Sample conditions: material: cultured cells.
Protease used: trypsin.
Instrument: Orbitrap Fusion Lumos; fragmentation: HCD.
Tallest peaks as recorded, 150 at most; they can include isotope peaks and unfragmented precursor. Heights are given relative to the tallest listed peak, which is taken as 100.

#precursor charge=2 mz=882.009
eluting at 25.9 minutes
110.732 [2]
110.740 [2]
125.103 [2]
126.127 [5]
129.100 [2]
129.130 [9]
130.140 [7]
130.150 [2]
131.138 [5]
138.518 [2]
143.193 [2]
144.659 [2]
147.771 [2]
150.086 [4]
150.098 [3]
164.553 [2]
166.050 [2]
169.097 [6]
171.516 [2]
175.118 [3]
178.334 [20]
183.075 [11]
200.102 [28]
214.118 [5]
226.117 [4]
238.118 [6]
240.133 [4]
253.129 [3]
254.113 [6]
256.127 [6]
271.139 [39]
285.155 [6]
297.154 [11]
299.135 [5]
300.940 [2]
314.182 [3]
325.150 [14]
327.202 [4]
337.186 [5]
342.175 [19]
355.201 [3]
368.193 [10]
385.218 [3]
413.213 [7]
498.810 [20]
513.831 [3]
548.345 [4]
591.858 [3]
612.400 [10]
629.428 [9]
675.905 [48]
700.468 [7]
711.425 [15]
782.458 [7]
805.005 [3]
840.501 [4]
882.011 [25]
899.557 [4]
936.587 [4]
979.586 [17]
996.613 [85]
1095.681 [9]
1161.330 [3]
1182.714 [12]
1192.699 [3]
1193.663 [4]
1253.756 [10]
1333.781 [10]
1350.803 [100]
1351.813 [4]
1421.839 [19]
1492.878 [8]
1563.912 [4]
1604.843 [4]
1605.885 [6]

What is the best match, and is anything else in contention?
AQAAAPASVPAQAPK(tmt)R - near certain, 99%

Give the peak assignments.
y1 175.118
y3 629.428
y4 700.468
y6 899.557
y7 996.613
y8 1095.681
y8^2+ 548.345
y9 1182.714
y9^2+ 591.858
y10 1253.756
y11 1350.803
y11^2+ 675.905
y12 1421.839
y12^2+ 711.425
y13 1492.878
y14 1563.912
y14^2+ 782.458
b2 200.102
b3 271.139
b4 342.175
b5 413.213
y3-NH3 612.400
y7-NH3 979.586
y11-NH3 1333.781
b2-NH3 183.075
b3-H2O 253.129
b3-NH3 254.113
b4-NH3 325.150
a4 314.182
a5 385.218
precursor^2+ 882.011
AP internal 169.097
AAA internal 214.118
PAS-H2O internal 238.118
AAP internal 240.133
PAS internal 256.127
PAQ internal 297.154
PAQA internal 368.193
reporter 126.127
reporter 129.130
reporter 130.140
reporter 131.138
y11 13C 1351.813

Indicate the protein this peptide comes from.
Large ribosomal subunit protein eL29 (RPL29, P47914), residues 135 to 150.

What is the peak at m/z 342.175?
The ion at m/z 342.175 is b4, corresponding to the first 4 residues (AQAA), charge 1+.

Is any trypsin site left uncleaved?
No cut occurred after K15, so the count is 1.

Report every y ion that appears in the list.
y1, y3, y4, y6, y7, y8, y9, y10, y11, y12, y13 and y14.